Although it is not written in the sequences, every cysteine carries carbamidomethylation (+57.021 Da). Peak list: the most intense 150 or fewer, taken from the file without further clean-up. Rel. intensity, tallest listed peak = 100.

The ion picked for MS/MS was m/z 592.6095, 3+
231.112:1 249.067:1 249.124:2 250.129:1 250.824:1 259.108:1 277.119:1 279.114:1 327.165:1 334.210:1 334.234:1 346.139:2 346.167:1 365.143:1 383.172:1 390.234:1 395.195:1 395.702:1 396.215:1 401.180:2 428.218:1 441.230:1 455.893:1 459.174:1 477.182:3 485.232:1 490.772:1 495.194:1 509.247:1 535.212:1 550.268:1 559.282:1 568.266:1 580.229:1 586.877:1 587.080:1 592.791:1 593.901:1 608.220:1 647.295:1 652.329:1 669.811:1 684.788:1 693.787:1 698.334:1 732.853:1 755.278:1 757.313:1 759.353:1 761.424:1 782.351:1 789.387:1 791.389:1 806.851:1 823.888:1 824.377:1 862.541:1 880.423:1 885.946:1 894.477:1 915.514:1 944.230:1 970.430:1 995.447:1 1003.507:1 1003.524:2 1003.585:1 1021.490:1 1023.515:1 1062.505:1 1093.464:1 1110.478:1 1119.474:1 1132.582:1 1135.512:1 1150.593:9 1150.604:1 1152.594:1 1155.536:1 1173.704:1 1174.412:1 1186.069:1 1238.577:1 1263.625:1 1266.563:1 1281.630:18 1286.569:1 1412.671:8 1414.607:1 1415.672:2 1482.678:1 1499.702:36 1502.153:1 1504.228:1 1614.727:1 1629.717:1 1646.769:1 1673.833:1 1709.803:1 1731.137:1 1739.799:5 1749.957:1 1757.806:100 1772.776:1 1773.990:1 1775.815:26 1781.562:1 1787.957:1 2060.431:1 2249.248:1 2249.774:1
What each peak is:
390.23 → y3
652.33 → y5
789.39 → y6
395.20 → y6(2+)
1003.52 → y7
1150.59 → y8
1281.63 → y9
1412.67 → y10
1499.70 → y11
1646.77 → y12
823.89 → y12(2+)
277.12 → b2
495.19 → b4
1629.72 → b12
1132.58 → y8-18
1263.63 → y9-18
1482.68 → y11-17
259.11 → b2-18
346.14 → b3-18
477.18 → b4-18
608.22 → b5-18
684.79 → b10-18(2+)
806.85 → b12-17(2+)
249.12 → a2
1775.82 → parent
250.13 → a2+i
Best match: EFSMMFK(+86.04)HFDKDK
Posterior probability: 0.85
Chemical formula: C81H118N18O23S2; Precursor mass error: +0.5 ppm; Backbone bonds with an ion: 10 of 12; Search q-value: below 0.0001

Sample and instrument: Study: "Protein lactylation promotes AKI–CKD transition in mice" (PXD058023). The sample was taken from Mus musculus. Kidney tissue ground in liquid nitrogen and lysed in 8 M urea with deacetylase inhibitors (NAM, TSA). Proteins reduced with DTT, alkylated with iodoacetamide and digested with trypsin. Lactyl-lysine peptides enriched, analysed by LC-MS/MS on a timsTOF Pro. The sample: material: kidney. The proteins were cleaved with trypsin. The mass spectrometer was timsTOF Pro. Fragment m/z values are singly charged equivalents where a charge could be assigned, and as recorded otherwise.